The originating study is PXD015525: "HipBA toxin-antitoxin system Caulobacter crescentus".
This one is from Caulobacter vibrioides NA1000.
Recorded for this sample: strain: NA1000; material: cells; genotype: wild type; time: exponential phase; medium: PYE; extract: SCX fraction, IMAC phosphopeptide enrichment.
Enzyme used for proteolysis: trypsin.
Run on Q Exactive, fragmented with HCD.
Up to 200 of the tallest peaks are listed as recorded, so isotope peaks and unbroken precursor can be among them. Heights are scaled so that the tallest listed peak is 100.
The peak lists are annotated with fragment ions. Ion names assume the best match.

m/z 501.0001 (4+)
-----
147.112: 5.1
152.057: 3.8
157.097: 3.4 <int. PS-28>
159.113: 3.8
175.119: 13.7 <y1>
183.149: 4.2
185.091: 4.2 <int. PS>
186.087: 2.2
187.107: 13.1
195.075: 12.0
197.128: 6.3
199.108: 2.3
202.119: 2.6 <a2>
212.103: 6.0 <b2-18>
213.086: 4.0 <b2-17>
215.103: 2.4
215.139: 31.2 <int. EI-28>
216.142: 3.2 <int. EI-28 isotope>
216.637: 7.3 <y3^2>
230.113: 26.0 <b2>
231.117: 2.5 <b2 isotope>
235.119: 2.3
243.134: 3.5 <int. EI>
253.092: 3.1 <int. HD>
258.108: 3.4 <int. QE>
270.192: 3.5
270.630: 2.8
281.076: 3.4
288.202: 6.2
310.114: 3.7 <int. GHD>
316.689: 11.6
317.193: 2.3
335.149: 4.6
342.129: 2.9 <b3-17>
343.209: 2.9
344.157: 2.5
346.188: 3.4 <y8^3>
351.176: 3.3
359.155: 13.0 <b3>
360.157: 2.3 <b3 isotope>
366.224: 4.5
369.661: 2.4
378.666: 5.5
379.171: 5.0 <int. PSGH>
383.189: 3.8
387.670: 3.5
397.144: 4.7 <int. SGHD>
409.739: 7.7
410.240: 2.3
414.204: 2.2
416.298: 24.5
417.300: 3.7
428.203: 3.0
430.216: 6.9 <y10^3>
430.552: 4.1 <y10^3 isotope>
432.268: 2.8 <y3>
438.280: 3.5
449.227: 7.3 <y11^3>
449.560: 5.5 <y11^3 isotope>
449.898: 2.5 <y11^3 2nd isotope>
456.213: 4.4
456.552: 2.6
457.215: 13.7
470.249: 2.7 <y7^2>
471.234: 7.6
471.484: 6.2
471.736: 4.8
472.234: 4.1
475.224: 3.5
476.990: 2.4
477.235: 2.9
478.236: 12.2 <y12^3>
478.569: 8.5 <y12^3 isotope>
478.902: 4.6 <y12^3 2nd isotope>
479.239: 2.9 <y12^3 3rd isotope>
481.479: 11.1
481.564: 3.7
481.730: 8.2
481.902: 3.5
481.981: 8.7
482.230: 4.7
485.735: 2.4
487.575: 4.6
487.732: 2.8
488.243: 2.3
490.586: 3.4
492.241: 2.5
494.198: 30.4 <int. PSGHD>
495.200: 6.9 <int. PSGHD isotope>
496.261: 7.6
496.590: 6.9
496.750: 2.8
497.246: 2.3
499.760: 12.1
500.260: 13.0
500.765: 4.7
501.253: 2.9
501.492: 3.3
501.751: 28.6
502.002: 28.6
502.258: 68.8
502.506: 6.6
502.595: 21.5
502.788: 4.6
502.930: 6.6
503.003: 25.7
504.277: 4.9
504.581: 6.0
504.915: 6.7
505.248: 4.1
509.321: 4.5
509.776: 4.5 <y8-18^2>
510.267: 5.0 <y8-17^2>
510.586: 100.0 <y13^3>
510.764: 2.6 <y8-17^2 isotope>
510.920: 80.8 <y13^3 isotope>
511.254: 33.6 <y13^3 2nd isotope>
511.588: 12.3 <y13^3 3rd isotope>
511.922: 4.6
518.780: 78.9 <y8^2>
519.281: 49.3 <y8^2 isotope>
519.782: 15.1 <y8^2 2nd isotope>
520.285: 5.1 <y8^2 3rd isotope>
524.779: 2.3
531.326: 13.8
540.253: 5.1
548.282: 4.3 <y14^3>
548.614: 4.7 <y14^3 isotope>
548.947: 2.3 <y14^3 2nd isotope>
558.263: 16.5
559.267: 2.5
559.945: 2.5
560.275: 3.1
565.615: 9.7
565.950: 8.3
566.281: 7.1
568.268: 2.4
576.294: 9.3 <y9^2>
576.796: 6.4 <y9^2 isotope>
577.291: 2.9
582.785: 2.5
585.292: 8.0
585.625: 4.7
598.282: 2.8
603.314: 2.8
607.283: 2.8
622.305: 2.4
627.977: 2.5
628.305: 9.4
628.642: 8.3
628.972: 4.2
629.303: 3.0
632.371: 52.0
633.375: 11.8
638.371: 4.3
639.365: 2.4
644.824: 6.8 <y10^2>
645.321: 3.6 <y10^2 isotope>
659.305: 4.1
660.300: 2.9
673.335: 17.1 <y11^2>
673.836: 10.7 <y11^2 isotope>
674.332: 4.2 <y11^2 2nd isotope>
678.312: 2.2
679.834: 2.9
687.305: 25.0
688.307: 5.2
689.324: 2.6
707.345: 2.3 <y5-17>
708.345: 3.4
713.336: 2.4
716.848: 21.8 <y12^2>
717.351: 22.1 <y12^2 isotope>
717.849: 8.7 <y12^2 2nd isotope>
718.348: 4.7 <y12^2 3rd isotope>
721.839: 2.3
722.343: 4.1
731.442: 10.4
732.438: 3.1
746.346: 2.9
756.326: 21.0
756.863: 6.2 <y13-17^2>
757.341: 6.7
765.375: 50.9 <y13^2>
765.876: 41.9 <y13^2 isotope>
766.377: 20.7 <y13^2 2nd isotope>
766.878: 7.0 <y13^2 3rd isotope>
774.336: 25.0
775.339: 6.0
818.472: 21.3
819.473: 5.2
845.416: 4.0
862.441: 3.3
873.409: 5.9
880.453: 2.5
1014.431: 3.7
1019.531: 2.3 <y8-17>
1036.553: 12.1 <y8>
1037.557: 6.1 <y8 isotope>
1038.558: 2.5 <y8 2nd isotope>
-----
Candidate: TQEIPSGHDPSKYETRR
Certainty: very strong, 99%
Modifications: none
Chemical formula: C84H133N27O30
Theoretical neutral mass: 1999.9712 Da
Explained intensity: 49%
Protein match: Protease II PtrB (ptrB, A0A0H3C724)
Residues: 448-464
Organism: Caulobacter vibrioides
Measured neutral mass: 1999.971 Da